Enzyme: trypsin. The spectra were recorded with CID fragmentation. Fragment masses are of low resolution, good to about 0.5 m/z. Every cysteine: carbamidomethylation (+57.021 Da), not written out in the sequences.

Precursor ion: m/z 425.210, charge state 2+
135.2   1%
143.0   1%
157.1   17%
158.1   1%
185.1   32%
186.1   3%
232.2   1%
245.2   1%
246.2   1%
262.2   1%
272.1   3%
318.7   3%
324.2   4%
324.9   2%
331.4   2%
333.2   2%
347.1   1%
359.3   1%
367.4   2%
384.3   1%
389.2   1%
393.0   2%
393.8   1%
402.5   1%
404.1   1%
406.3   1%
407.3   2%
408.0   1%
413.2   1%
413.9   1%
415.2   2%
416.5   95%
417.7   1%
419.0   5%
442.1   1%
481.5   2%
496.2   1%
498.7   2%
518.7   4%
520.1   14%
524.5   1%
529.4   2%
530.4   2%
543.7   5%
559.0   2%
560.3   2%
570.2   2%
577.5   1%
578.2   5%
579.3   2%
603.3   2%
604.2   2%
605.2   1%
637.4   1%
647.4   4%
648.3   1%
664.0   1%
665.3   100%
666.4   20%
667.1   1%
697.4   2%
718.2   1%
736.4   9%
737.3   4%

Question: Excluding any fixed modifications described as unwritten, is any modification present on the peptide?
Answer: Yes, the peptide has oxidation on M5 and a heavy SILAC label on K7.

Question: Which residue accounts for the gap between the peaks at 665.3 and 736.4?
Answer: It works out to 71.1, which fits alanine (A) (residue mass 71.0).

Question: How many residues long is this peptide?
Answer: Length: 7 residues.

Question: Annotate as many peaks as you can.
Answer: 665.3: y5+, 416.5: parent-H2O++, 185.1: b2+, 666.4: y5+ 13C, 157.1: a2+, 736.4: y6+, 578.2: y4+, 737.3: y6+ 13C, 647.4: y5-H2O+, 324.2: y5-H2O++, 272.1: b3+, 407.3: a4+, 579.3: y4+ 13C, 333.2: y5++

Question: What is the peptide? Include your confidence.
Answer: LASYM[Oxidation]DK[Label:13C(6)]
Est. probability: 0.99

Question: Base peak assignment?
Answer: m/z 665.3 is y5+: the last 5 residues (SYMDK), charge 1+.